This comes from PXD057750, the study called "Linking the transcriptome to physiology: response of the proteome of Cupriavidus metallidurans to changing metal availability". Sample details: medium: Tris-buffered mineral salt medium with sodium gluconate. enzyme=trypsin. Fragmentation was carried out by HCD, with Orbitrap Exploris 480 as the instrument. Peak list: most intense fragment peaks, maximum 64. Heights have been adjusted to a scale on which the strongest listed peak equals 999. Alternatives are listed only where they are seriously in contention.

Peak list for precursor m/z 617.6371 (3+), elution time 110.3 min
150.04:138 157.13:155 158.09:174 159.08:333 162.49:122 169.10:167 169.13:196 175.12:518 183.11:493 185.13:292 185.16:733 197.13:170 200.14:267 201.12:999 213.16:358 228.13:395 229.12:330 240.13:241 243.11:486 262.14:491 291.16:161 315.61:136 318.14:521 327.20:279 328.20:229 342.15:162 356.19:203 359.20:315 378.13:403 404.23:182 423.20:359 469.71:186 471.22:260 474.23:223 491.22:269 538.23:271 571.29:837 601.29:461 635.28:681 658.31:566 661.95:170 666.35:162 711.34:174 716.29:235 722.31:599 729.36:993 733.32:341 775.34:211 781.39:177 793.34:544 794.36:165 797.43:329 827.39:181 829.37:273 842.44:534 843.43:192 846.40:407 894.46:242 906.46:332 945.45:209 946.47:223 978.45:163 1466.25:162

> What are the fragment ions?
175.12	y1 +R
423.20	y3 +TM(ox)
538.23	y4 +D
635.28	y5 +P
318.14	y5++
722.31	y6 +S
793.34	y7 +A
243.11	b3 +AGN
356.19	b4 +L
471.22	b5 +D
733.32	b7 +FD
846.40	b8 +I
158.09	y1-NH3
359.20	y3-CH4SO
474.23	y4-CH4SO
571.29	y5-CH4SO
658.31	y6-CH4SO
729.36	y7-CH4SO
775.34	y7-H2O
842.44	y8-CH4SO
716.29	b7-NH3
829.37	b8-NH3
378.13	DFD internal
491.22	LDFD internal

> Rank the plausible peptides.
AGNLDFDIVIASPDTM(ox)R [high]